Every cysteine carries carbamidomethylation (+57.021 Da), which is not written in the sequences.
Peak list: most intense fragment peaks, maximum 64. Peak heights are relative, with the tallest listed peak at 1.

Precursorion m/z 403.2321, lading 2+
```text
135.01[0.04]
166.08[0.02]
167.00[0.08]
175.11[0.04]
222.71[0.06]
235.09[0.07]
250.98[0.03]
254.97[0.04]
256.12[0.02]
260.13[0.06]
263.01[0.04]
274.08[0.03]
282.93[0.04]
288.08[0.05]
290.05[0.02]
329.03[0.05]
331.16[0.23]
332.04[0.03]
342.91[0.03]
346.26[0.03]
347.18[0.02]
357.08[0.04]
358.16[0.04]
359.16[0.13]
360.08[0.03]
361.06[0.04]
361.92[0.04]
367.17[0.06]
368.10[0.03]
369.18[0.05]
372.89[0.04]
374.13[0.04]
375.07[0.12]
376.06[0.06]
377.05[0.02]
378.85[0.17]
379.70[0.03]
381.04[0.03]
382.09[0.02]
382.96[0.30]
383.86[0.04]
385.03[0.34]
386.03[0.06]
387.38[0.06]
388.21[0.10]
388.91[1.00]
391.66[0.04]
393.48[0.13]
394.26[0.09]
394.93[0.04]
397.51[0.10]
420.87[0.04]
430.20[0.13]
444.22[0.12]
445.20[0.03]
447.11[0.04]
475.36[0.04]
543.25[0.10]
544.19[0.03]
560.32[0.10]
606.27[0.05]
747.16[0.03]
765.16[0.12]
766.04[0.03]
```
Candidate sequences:
* AW(+31.99)KGALK: toss-up
* ALFDAIR: long shot
The fragments do not clearly separate these candidates.
Precursor neutral mass: 804.450 Da
Assigned peaks for the leading candidate: 260.13 -> y2+; 290.05 -> b2+; 331.16 -> y3+; 388.21 -> y4+

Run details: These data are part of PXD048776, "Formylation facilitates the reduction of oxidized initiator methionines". This sample is of Escherichia coli origin. Sample details: method: C18 nanoLC, Orbitrap Fusion Lumos, positive mode, DDA CID. Proteins were digested with trypsin. Fragmentation = CID. Low-resolution MS/MS; allow 0.5 m/z on fragment masses.